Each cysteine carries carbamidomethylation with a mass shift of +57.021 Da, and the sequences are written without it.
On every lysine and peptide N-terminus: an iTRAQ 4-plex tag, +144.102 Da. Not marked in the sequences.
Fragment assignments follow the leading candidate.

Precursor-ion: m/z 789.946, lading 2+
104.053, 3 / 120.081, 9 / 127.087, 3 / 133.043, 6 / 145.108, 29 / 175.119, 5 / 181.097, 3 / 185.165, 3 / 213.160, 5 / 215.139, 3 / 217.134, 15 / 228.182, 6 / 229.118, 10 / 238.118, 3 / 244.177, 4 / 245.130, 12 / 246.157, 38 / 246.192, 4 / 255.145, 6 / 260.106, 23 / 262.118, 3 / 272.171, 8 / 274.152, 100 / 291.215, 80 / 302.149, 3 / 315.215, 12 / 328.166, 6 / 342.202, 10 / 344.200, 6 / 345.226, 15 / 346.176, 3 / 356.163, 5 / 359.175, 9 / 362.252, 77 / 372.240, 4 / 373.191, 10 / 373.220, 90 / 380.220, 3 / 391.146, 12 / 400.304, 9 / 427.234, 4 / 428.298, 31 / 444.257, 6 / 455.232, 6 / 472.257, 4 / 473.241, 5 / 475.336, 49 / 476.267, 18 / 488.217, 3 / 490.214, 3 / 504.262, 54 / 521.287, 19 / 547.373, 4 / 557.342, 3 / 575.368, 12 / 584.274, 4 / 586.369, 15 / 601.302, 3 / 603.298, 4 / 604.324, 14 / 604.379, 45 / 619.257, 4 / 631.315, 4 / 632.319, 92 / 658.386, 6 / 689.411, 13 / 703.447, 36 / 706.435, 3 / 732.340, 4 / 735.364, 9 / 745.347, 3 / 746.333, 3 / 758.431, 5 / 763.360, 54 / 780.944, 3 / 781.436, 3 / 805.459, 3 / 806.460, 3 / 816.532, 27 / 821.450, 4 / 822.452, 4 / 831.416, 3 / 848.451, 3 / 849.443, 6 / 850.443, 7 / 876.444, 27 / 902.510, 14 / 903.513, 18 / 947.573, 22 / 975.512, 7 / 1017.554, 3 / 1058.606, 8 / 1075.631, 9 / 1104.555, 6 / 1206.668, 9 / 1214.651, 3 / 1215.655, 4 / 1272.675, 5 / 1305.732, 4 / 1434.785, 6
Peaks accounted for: y1+ at 291.215, y2+ at 362.252, y3+ at 475.336, y4+ at 604.379, y5+ at 703.447, y6+ at 816.532, y7+ at 947.573, y8+ at 1075.631, y9+ at 1206.668, y10+ at 1305.732, b1+ at 274.152, b2+ at 373.220, b3+ at 504.262, b4+ at 632.319, b5+ at 763.360, b6+ at 876.444, b7+ at 975.512, b8+ at 1104.555, y4-H2O+ at 586.369, y8-NH3+ at 1058.606, b5-H2O+ at 745.347, b5-NH3+ at 746.333, a1+ at 246.157, a2+ at 345.226, a3+ at 476.267, a4+ at 604.324, a5+ at 735.364, a6+ at 848.451, prec-H2O++ at 780.944, prec-NH3++ at 781.436, LV-CO internal at 185.165, LV internal at 213.160, VE internal at 229.118, ML internal at 245.130, MQ internal at 260.106, LVE internal at 342.202, MLV internal at 344.200, VMQ internal at 359.175, QML internal at 373.191, MQM internal at 391.146, QMLV internal at 472.257, MLVE internal at 473.241, VMQM internal at 490.214, imm(M) at 104.053, tag ion at 145.108
Best hit: EVMQMLVELAK, probability 0.99
Chemical formula: C64[13C]6H123N15[15N]2O19S2
Calculated monoisotopic mass: 1577.8765 Da
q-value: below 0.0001
Measured neutral mass: 1577.877 Da

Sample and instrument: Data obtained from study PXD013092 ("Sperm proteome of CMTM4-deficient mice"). The origin of the sample is Mus musculus. Conditions of this sample: material: sperm; itraq mix: Cmtm4 knockout and wild type. The digest was prepared with trypsin. Acquired on Q Exactive.